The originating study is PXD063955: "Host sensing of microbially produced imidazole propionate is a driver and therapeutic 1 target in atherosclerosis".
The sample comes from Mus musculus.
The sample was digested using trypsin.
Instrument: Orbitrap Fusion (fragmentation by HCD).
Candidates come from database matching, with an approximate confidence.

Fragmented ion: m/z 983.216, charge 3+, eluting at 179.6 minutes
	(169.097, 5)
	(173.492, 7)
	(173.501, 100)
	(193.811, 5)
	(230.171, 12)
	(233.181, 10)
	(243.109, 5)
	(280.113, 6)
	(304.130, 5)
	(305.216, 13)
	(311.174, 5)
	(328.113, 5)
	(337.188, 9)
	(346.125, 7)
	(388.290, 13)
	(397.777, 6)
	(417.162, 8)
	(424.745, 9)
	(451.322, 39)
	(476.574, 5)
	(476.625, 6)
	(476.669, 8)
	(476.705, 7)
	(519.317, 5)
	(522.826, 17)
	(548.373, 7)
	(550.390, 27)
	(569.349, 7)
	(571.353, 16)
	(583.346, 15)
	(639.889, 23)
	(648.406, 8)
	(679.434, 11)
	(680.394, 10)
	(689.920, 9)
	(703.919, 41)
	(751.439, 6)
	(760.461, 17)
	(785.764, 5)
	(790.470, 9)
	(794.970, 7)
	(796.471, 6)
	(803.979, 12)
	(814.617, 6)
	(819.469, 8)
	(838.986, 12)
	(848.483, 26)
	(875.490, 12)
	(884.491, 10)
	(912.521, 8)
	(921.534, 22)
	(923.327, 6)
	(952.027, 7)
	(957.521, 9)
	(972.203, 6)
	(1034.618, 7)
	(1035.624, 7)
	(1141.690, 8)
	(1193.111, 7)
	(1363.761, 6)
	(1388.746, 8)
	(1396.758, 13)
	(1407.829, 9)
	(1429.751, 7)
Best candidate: [+304.2071]-GK[+304.2071]ENQLQLSC[+57.0215]FINQEVK[+304.2071] (90%)
Modifications: a TMTpro tag on the N-terminus, a TMTpro tag on K2, carbamidomethylation on C10 and a TMTpro tag on K17 | Molecular formula: C111[13C]21H218N28[15N]6O38S | Theoretical neutral mass: 2946.6419 Da | Explained intensity: 35% | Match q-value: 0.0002 | Taxon: Mus musculus | Measured neutral mass: 2946.626 Da
Fragment ions: b_7^2 703.919, y_1 451.322, y_2 550.390, b_6^2 639.889, y_5 921.534, b_8^2 760.461, b_5^2 583.346, whole tag 305.216, b_9^2 803.979, y_3 679.434, y_4-NH3 790.470, b_11^2 957.521, b_9-H2O^2 794.970, y_6 isotope 1035.624, y_6 1034.618, b_2^2 397.777, b_4^2 519.317